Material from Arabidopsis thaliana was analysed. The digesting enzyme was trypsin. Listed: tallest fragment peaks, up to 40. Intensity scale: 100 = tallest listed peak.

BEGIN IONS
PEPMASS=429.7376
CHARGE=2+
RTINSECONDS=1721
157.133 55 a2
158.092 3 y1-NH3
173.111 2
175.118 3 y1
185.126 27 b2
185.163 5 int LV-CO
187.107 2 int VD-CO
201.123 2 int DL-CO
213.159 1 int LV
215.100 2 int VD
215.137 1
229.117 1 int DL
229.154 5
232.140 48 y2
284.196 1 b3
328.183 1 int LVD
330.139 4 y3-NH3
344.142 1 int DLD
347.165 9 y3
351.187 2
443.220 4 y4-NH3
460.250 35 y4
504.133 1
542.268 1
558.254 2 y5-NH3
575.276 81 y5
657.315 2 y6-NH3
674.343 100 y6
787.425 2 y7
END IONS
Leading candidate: ALVDLDGR (very strong, 99%)
PTMs: none
Calculated mass: 857.4607 Da
Mass error: -0.0 ppm
Matched intensity: 97%
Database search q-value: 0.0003
Residues the ladder does not order: none